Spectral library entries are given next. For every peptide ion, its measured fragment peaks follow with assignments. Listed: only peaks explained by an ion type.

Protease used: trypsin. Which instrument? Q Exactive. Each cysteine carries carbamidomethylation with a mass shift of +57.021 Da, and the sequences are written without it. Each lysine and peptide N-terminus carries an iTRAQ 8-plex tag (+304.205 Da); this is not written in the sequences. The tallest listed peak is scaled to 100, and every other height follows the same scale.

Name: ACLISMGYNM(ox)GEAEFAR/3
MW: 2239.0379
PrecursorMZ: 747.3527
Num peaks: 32
104.053 32 Imm-M
112.087 5 Imm-R-NH3
133.043 13 Imm-C(cam)
136.075 100 Imm-Y
158.092 10 y1-NH3
175.118 29 y1
187.071 8 internal GE
191.085 11 internal SM-CO
201.087 4 internal EA
201.123 4 internal IS
219.080 9 internal SM
258.108 4 internal GEA
276.101 9 internal SMG
278.113 10 internal YN
305.209 9 intact tag
335.135 5 internal GYN
376.245 44 b1
508.281 11 a2
536.276 71 b2
621.363 20 a3
649.359 74 b3
762.440 38 b4
831.463 32 b5-H2O
849.478 23 b5
926.403 22 y8
1023.406 4 y9-NH3
1037.540 21 b7
1040.438 23 y9
1203.506 4 y10
1243.489 4 y11-NH3
1260.545 18 y11
1478.578 10 y13
Probability: 99%

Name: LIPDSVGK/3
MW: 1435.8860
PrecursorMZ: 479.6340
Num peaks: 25
129.102 1 internal VG-CO
157.096 2 internal VG
159.112 10 internal SV-CO
185.092 11 internal PD-CO
187.108 2 internal SV
203.066 2 internal DS
213.086 31 internal PD
282.107 25 internal PDS-H2O
300.118 21 internal PDS
305.207 16 intact tag
390.296 9 a1
418.291 100 b1
444.758 2 y6-H2O^2
451.315 10 y1
453.760 2 y6^2
503.381 10 a2
508.334 72 y2
531.376 63 b2
607.407 7 y3
694.428 7 y4
743.453 9 b4
809.454 6 y5
812.473 10 b5-H2O
830.482 5 b5
906.519 2 y6
Probability: 99%

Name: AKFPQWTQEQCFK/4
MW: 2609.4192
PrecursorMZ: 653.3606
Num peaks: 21
101.071 32 Imm-Q
102.055 12 Imm-E
133.043 24 Imm-C(cam)
159.092 65 Imm-W
305.210 32 intact tag
376.246 38 b1
404.774 66 b2^2
451.314 99 y1
478.310 100 b3^2
590.864 98 b5^2
598.382 72 y2
683.900 14 b6^2
725.426 15 b7-H2O^2
725.923 17 b7-NH3^2
734.428 13 b7^2
758.415 43 y3
789.445 14 b8-H2O^2
798.452 13 b8^2
862.970 12 b9^2
869.454 18 y4-NH3
955.605 13 b3
Probability: 99%

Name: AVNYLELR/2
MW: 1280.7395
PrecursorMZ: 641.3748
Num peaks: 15
112.087 14 Imm-R-NH3
136.076 50 Imm-Y
158.092 26 y1-NH3
175.119 100 y1
271.177 19 y2-NH3
288.203 83 y2
305.210 31 intact tag
376.245 65 b1
475.315 19 b2
589.359 25 b3
752.418 24 b4
807.435 21 y6
865.507 16 b5
906.501 38 y7
994.551 15 b6
Probability: 99%